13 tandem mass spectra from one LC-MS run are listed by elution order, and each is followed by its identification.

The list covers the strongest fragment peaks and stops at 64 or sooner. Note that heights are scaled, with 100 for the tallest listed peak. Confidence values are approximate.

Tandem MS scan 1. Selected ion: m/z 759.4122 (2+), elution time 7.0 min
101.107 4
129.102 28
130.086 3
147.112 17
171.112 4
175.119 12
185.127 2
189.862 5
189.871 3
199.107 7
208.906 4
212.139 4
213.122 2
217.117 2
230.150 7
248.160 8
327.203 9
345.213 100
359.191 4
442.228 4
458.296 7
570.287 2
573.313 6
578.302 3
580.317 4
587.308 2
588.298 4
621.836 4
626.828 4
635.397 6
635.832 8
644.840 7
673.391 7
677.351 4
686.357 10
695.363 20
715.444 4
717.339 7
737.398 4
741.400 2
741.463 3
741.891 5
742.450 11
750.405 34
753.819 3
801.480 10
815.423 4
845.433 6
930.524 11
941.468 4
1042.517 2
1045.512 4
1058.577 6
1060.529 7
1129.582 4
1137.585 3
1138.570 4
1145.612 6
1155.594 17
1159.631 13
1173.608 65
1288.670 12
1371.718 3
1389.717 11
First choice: KTETQEKNTLPTK
Confidence: 99%
Marked peaks: 345.213 y_3+, 1173.608 b_10+, 750.405 p-H2O++, 129.102 y_1-H2O+, 695.363 y_12++, 1155.594 b_10-H2O+, 147.112 y_1+, 1159.631 y_10+, 1288.670 y_11+, 930.524 y_8+, 1389.717 y_12+, 686.357 b_12++, 801.480 y_7+, 327.203 y_3-H2O+, 248.160 y_2+, 635.832 b_11++, 199.107 internal-PT, 230.150 b_2+, 644.840 y_11++, 1060.529 b_9+, 673.391 y_6+, 717.339 b_6+, 458.296 y_4+, 845.433 b_7+, 1058.577 y_9+, 1145.612 a_10+, 212.139 b_2-H2O+, 580.317 y_10++, 101.107 a_1+, 359.191 b_3+, 626.828 b_11-H2O++, 677.351 b_12-H2O++, 588.298 b_5+, 171.112 internal-PT-CO, 941.468 b_8-H2O+, 442.228 b_4-H2O+, 578.302 b_10-H2O++, 130.086 y_1-NH3+, 1371.718 b_12+, 1042.517 b_9-H2O+, 213.122 b_2-NH3+, 570.287 b_5-H2O+, 587.308 b_10++

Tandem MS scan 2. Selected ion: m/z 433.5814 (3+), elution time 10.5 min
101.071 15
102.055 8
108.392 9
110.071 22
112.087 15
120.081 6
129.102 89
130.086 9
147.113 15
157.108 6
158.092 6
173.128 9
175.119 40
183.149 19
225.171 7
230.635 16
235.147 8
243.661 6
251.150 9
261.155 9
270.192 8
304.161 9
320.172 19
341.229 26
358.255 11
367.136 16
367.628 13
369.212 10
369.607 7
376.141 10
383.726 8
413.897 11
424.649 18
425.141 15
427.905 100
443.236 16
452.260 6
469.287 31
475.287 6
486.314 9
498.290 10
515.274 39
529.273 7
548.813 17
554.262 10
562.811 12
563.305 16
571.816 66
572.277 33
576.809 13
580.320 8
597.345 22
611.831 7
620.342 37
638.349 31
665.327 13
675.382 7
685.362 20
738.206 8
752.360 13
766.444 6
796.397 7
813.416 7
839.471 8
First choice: RIAQQLERER
Confidence: 99%
Marked peaks: 427.905 p-NH3+++, 571.816 y_9++, 175.119 y_1+, 515.274 y_8++, 572.277 y_4-NH3+, 469.287 b_4+, 341.229 b_3+, 597.345 b_5+, 685.362 y_5-NH3+, 320.172 y_7+++, 443.236 y_3-NH3+, 230.635 y_3++, 563.305 y_9-NH3++, 101.071 Imm-Q, 112.087 Imm-R-NH3, 562.811 b_9++, 498.290 b_8++, 304.161 y_2+, 839.471 b_7+, 580.320 b_5-NH3+, 270.192 b_2+, 102.055 Imm-E, 235.147 b_4++, 813.416 y_6-NH3+, 157.108 y_1-H2O+, 452.260 b_4-NH3+, 158.092 y_1-NH3+

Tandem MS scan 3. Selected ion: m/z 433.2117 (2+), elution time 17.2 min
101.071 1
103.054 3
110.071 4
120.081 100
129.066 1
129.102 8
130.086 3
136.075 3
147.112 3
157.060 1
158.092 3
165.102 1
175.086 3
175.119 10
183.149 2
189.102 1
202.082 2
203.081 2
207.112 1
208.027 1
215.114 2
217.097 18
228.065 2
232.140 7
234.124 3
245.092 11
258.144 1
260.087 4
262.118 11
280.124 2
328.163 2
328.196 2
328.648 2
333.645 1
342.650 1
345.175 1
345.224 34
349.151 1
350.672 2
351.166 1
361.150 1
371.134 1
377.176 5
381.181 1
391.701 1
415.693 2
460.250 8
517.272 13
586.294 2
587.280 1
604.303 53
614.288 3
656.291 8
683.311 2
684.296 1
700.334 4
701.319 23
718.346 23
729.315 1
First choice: FNSGDLGR
Confidence: 99%
Marked peaks: 120.081 Imm-F, 604.303 y_6+, 345.224 y_3+, 701.319 y_7-NH3+, 718.346 y_7+, 517.272 y_5+, 245.092 b_2-NH3+, 262.118 b_2+, 175.119 y_1+, 460.250 y_4+, 232.140 y_2+, 700.334 y_7-H2O+, 260.087 internal-SGD, 234.124 a_2+, 158.092 y_1-NH3+, 586.294 y_6-H2O+, 215.114 y_2-NH3+, 350.672 y_7-H2O++, 202.082 internal-NS, 328.196 y_3-NH3+, 587.280 y_6-NH3+, 351.166 y_7-NH3++, 349.151 b_3+

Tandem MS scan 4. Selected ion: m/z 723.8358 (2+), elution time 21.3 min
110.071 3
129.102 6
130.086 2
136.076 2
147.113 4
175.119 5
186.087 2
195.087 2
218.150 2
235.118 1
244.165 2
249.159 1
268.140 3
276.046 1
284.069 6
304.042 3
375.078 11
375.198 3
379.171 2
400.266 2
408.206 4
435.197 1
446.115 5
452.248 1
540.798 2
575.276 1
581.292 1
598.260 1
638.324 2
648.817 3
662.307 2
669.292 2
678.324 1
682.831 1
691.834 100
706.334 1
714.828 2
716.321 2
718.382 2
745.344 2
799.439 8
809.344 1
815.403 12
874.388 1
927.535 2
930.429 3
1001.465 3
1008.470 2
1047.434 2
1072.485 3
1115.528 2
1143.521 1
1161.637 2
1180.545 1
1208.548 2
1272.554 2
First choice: (-17.03)-QRQLEM(+15.99)SAEAER
Confidence: 90%
Marked peaks: 691.834 p-CH4SO++, 175.119 y_1+, 375.198 y_3+, 268.140 b_2+, 745.344 y_7-CH4SO+, 1008.470 b_9-CH4SO+, 1208.548 b_11-CH4SO+, 379.171 b_3-NH3+, 662.307 y_6+, 638.324 b_5+, 1272.554 b_11+, 1115.528 y_10-CH4SO+, 714.828 p-H2O++, 809.344 y_7+, 1143.521 b_10+, 874.388 y_8-CH4SO+, 575.276 y_5+

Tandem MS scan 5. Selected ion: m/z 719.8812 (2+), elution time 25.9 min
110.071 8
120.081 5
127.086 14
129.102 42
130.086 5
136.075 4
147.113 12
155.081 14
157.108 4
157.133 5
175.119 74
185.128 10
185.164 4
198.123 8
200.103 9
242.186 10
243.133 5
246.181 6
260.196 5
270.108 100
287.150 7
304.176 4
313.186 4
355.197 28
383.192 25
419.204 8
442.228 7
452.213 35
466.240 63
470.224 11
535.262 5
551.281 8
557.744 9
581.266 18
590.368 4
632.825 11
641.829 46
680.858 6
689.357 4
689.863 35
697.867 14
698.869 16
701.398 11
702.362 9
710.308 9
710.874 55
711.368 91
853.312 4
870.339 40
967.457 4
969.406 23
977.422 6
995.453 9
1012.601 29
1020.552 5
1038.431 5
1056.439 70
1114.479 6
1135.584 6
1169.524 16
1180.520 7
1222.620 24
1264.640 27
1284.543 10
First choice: FRDAFTQELRR
Confidence: 98%
Marked peaks: 711.368 p-NH3++, 175.119 y_1+, 710.874 p-H2O++, 1264.640 b_10+, 701.398 y_5+, 632.825 b_10++, 995.453 b_8+, 419.204 b_3+, 287.150 b_2-NH3+, 1135.584 y_9+, 120.081 Imm-F, 1020.552 y_8+, 304.176 b_2+, 157.108 y_1-H2O+, 967.457 a_8+

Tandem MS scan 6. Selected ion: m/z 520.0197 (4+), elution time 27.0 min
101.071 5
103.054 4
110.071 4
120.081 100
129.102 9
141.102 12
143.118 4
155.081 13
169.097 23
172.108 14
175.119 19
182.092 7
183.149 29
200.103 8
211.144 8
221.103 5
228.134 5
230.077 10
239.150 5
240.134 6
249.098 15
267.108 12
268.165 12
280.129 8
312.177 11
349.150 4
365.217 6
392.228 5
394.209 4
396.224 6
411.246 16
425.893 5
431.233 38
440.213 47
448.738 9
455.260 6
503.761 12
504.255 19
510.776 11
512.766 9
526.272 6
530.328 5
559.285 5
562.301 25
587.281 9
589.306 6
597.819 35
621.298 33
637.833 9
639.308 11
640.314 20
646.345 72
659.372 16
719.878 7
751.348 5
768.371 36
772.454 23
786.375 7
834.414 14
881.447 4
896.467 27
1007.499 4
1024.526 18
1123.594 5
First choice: QAPIGGDFPAVQKQNDVHR
Confidence: 99%
Marked peaks: 120.081 Imm-F, 646.345 y_11++, 440.213 internal-PIGGD, 431.233 y_11+++, 768.371 y_6+, 597.819 y_10++, 621.298 b_7-H2O+, 183.149 internal-PI-CO, 896.467 y_7+, 562.301 y_9++, 169.097 internal-AP, 640.314 y_5+, 504.255 y_8-NH3++, 175.119 y_1+, 1024.526 y_8+, 411.246 y_3+, 172.108 a_2+, 834.414 y_15++, 141.102 internal-AP-CO, 268.165 internal-PIG, 503.761 y_8-H2O++, 639.308 b_7+, 312.177 y_2+, 230.077 internal-ND, 448.738 y_7++, 587.281 internal-PIGGDF, 512.766 y_8++, 637.833 y_11-NH3++, 280.129 b_3-NH3+, 211.144 internal-PI, 200.103 b_2+, 786.375 b_8+, 182.092 b_2-H2O+, 719.878 y_12++, 396.224 internal-PAVQ, 589.306 y_10-NH3++, 526.272 y_4+, 101.071 a_1+, 1123.594 y_9+, 751.348 y_6-NH3+, 228.134 internal-VQ, 392.228 b_4-H2O+, 1007.499 y_8-NH3+, 110.071 Imm-H

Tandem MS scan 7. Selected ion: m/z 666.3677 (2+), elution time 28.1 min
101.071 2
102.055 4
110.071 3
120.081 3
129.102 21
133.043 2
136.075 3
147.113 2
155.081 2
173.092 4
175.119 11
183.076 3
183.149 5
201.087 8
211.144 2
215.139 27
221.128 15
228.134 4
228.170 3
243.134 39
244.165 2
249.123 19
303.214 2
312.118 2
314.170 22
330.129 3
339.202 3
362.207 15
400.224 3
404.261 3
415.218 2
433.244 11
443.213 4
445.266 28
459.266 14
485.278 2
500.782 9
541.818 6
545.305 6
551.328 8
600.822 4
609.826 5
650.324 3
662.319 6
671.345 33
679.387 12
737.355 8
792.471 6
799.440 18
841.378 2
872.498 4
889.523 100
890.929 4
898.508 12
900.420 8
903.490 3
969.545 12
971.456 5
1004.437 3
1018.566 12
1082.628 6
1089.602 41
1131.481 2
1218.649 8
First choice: IEAEPIQFTKR
Confidence: 99%
Marked peaks: 889.523 y_7+, 1089.602 y_9+, 243.134 b_2+, 445.266 y_7++, 215.139 a_2+, 314.170 b_3+, 249.123 internal-FT, 221.128 internal-FT-CO, 1018.566 y_8+, 679.387 y_5+, 175.119 y_1+, 500.782 y_8-H2O++, 1218.649 y_10+, 201.087 internal-EA, 551.328 y_4+, 545.305 y_9++, 792.471 y_6+, 183.149 internal-PI-CO, 609.826 y_10++, 872.498 y_7-NH3+, 443.213 b_4+, 173.092 internal-EA-CO, 102.055 Imm-E, 600.822 y_10-H2O++, 330.129 internal-EAE, 339.202 internal-PIQ, 120.081 Imm-F, 183.076 internal-EA-H2O, 404.261 y_3+, 415.218 a_4+, 312.118 internal-EAE-H2O, 211.144 internal-PI, 101.071 Imm-Q, 303.214 y_2+

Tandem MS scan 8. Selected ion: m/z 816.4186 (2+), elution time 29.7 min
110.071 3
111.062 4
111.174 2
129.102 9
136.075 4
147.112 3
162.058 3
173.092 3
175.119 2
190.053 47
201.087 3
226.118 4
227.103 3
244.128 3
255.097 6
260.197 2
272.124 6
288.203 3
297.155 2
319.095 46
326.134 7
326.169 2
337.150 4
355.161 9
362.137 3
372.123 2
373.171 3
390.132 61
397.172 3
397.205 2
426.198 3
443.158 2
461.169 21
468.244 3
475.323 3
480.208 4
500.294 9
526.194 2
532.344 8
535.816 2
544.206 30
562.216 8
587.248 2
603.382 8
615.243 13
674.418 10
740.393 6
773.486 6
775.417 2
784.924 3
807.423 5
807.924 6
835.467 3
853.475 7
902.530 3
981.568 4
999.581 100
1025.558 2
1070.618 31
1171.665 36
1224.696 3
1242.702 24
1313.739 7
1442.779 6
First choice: (+42.01)-M(+15.99)EAATAPEVAAGSKLK
Confidence: 99%
Marked peaks: 999.581 y_10+, 390.132 b_3+, 190.053 b_1+, 319.095 b_2+, 1171.665 y_12+, 1070.618 y_11+, 544.206 b_5-H2O+, 1242.702 y_13+, 461.169 b_4+, 615.243 b_6-H2O+, 674.418 y_7+, 129.102 y_1-H2O+, 500.294 y_10++, 562.216 b_5+, 603.382 y_6+, 532.344 y_5+, 326.134 b_3-CH4SO+, 1313.739 y_14+, 1442.779 y_15+, 773.486 y_8+, 272.124 internal-EAA, 255.097 b_2-CH4SO+, 981.568 y_10-H2O+, 226.118 internal-AAT-H2O, 147.112 y_1+, 902.530 y_9+, 1224.696 y_13-H2O+, 468.244 internal-PEVAA, 362.137 a_3+, 173.092 internal-AT, 201.087 internal-EA, 397.172 b_4-CH4SO+, 373.171 internal-EAAT, 227.103 internal-PE, 244.128 internal-AAT, 162.058 a_1+, 475.323 y_4+, 326.169 internal-PEV, 372.123 b_3-H2O+, 397.205 internal-APEV, 535.816 y_11++, 443.158 b_4-H2O+, 260.197 y_2+

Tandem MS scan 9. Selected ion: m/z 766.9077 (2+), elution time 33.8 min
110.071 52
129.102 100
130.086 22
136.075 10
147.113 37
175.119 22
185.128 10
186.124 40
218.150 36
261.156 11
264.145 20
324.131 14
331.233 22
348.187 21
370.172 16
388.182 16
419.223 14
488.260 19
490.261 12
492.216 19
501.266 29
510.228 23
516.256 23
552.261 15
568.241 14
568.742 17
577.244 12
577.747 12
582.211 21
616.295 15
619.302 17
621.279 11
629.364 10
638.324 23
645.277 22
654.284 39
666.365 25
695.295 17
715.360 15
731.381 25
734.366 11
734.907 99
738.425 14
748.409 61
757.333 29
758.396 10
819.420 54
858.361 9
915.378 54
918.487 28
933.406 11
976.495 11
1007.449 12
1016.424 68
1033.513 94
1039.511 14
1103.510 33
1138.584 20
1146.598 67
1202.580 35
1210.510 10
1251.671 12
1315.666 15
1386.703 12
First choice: DNM(+15.99)LRGTEIGVLAK
Confidence: 90%
Marked peaks: 129.102 y_1-H2O+, 734.907 p-CH4SO++, 147.113 y_1+, 218.150 y_2+, 1202.580 b_11+, 1103.510 b_10+, 331.233 y_3+, 130.086 y_1-NH3+, 1138.584 b_11-CH4SO+, 1315.666 b_12+, 552.261 b_10++, 1039.511 b_10-CH4SO+, 1251.671 b_12-CH4SO+, 1386.703 b_13+, 933.406 b_8+, 758.396 p-NH3++

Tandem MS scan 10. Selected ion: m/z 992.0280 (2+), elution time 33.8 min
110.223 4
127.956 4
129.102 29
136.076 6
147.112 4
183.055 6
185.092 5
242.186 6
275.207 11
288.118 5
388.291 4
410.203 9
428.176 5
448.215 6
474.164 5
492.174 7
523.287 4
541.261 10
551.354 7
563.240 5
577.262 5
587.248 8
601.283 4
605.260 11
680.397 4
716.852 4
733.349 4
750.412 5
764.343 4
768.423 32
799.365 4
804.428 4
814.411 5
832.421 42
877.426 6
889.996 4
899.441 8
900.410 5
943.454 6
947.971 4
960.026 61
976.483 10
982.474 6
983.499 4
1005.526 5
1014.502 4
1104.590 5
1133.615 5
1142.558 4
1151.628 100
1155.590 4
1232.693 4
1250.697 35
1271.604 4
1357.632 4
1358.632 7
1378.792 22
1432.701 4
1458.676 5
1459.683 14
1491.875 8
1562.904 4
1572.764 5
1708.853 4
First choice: GM(+15.99)SEALKVPSSTVEYLKK
Confidence: 99%
Marked peaks: 1151.628 y_10+, 960.026 p-CH4SO++, 832.421 b_8+, 1250.697 y_11+, 768.423 b_8-CH4SO+, 129.102 y_1-H2O+, 1378.792 y_12+, 275.207 y_2+, 605.260 b_6+, 541.261 b_6-CH4SO+, 1491.875 y_13+, 587.248 b_6-H2O+, 551.354 y_4+, 492.174 b_5+, 242.186 internal-LK, 136.076 Imm-Y, 288.118 internal-SEA, 577.262 a_6+, 185.092 internal-PS, 1133.615 y_10-H2O+, 428.176 b_5-CH4SO+, 474.164 b_5-H2O+, 814.411 b_8-H2O+, 147.112 y_1+, 1708.853 b_16+, 1432.701 b_14+, 680.397 y_5+, 388.291 y_3+, 716.852 b_14++, 889.996 y_16++, 733.349 b_7+, 601.283 internal-PSSTVE, 804.428 a_8+, 1232.693 y_11-H2O+, 1562.904 y_14+

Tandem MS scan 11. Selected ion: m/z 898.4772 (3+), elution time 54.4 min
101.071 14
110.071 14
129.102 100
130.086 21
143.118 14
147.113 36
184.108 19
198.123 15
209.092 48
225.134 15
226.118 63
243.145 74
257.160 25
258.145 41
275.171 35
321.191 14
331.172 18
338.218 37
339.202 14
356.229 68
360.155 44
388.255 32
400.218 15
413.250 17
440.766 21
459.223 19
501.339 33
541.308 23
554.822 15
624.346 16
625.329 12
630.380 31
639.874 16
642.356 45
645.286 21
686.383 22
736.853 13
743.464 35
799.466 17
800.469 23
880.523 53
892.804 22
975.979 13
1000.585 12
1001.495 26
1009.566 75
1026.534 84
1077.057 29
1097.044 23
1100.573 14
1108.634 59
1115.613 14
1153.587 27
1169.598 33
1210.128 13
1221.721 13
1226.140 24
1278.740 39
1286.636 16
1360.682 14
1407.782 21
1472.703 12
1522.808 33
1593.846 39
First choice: NKLGQTPFDVADEGLVEHLELLQK
Confidence: 99%
Marked peaks: 129.102 y_1-H2O+, 1026.534 y_18++, 1009.566 y_8+, 243.145 b_2+, 356.229 b_3+, 226.118 b_2-NH3+, 1108.634 y_9+, 880.523 y_7+, 642.356 b_6+, 360.155 internal-PFD, 258.145 y_2-NH3+, 1593.846 y_14+, 1278.740 y_11+, 338.218 b_3-H2O+, 147.113 y_1+, 275.171 y_2+, 743.464 y_6+, 1522.808 y_13+, 501.339 y_4+, 1169.598 y_21++, 388.255 y_3+, 630.380 y_5+, 1077.057 y_19++, 1153.587 b_21++, 1001.495 b_9+, 257.160 y_2-H2O+, 1226.140 y_22++, 541.308 b_5+, 1097.044 b_20++, 892.804 p-NH3+++, 130.086 y_1-NH3+, 645.286 internal-PFDVAD, 1407.782 y_12+, 440.766 y_7++, 459.223 internal-PFDV, 413.250 b_4+, 1286.636 b_12+, 624.346 b_6-H2O+, 639.874 y_11++, 198.123 b_4-H2O++, 554.822 y_9++, 400.218 internal-LGQT, 225.134 b_2-H2O+, 101.071 Imm-Q, 339.202 b_3-NH3+, 110.071 Imm-H, 1100.573 b_10+, 736.853 b_14++, 975.979 b_18++, 1221.721 y_10+, 1210.128 b_22++, 1472.703 b_14+, 625.329 b_6-NH3+

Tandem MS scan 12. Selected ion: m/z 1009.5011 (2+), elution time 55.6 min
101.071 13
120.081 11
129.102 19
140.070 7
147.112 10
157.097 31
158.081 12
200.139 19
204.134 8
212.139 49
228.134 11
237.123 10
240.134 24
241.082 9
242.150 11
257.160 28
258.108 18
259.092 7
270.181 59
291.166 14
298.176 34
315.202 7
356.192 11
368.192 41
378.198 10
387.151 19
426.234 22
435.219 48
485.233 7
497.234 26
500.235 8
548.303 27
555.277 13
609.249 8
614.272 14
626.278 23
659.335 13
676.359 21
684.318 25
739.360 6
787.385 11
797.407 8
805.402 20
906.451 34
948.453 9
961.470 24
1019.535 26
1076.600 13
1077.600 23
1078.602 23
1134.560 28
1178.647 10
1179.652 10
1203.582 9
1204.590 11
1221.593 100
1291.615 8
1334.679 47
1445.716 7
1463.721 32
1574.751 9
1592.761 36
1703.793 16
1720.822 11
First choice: NLQEEISDLTEQIAETGK
Confidence: 90%
Marked peaks: 129.102 y_1-H2O+, 200.139 a_2+, 614.272 b_5+, 101.071 Imm-Q, 356.192 b_3+, 228.134 b_2+, 1204.590 y_11+, 147.112 y_1+, 1291.615 y_12+, 204.134 y_2+, 485.233 b_4+

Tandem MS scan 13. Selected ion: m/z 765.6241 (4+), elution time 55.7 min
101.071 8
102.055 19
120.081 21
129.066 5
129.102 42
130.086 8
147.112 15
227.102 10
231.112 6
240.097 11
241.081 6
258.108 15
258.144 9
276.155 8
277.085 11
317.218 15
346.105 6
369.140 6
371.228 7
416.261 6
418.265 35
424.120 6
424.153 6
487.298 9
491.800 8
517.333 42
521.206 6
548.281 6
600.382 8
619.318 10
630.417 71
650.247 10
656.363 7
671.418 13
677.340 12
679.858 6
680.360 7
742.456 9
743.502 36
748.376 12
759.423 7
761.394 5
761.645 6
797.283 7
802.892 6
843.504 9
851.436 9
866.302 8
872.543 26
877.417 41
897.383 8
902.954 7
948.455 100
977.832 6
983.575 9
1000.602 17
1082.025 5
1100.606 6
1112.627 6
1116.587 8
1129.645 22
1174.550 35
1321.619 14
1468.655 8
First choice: (-17.03)-QFAPIHAEAPEFM(+15.99)EM(+15.99)SVEQEILVTGIK
Confidence: 99%
Marked peaks: 948.455 b_9+, 630.417 y_6+, 129.102 y_1-H2O+, 517.333 y_5+, 877.417 b_8+, 743.502 y_7+, 1174.550 b_11+, 418.265 y_4+, 872.543 y_8+, 1129.645 y_10+, 120.081 Imm-F, 102.055 Imm-E, 1000.602 y_9+, 147.112 y_1+, 258.108 internal-EQ, 317.218 y_3+, 1321.619 b_12+, 748.376 b_7+, 677.340 b_6+, 240.097 internal-EQ-H2O, 277.085 internal-M(+15.99)E, 650.247 internal-PEFM(+15.99)E, 619.318 internal-PIHAEA, 227.102 internal-PE, 258.144 internal-VTG, 983.575 y_9-NH3+, 1468.655 b_13+, 101.071 Imm-Q, 130.086 y_1-NH3+, 491.800 y_9-H2O++, 797.283 internal-PEFM(+15.99)EM(+15.99), 371.228 internal-LVTG, 231.112 a_2+, 1112.627 y_10-NH3+, 548.281 internal-PIHAE, 424.153 internal-EFM(+15.99), 521.206 internal-PEFM(+15.99), 424.120 internal-M(+15.99)EM(+15.99)

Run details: Species of origin: Homo sapiens. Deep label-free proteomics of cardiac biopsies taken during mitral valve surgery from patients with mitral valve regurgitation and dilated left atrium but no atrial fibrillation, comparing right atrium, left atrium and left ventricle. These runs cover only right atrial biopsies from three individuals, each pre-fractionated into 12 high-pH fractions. Sample conditions: material: right atrium biopsy; clinical group: mitral valve regurgitation; fraction: 9. Enzymatic digestion was performed using trypsin. How were the spectra acquired? On Q Exactive, using HCD.